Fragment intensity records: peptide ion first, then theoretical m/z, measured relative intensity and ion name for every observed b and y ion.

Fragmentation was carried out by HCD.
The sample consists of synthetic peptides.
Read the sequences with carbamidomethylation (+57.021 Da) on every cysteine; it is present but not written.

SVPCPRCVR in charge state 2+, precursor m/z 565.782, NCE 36
175.12 = 30 [y1+]
187.11 = 13 [b2+]
274.19 = 2 [y2+]
344.19 = 9 [y5++]
434.22 = 5 [y3+]
472.73 = 100 [y7++]
522.27 = 6 [y8++]
687.37 = 8 [y5+]
847.40 = 2 [y6+]
857.38 = 3 [b7+]
944.46 = 19 [y7+]
956.44 = 6 [b8+]

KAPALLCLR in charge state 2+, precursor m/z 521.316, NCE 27
175.12 = 1 [y1+]
200.14 = 12 [b2+]
288.20 = 1 [y2+]
297.19 = 1 [b3+]
337.70 = 1 [y5++]
368.23 = 1 [b4+]
373.22 = 1 [y6++]
421.75 = 100 [y7++]
448.23 = 4 [y3+]
457.27 = 8 [y8++]
481.31 = 1 [b5+]
561.32 = 7 [y4+]
594.40 = 1 [b6+]
674.40 = 8 [y5+]
745.44 = 6 [y6+]
754.43 = 1 [b7+]
842.49 = 42 [y7+]
867.51 = 1 [b8+]
913.53 = 11 [y8+]

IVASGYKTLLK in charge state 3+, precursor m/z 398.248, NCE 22
147.11 = 4 [y1+]
213.16 = 9 [b2+]
260.20 = 1 [y2+]
284.20 = 1 [b3+]
301.72 = 1 [y5++]
373.28 = 1 [y3+]
383.25 = 1 [y6++]
411.76 = 4 [y7++]
455.27 = 13 [y8++]
474.33 = 2 [y4+]
490.79 = 100 [y9++]
540.33 = 61 [y10++]
602.42 = 1 [y5+]
765.49 = 1 [y6+]
820.46 = 1 [b8+]
822.51 = 3 [y7+]
909.54 = 4 [y8+]
933.54 = 2 [b9+]
980.58 = 1 [y9+]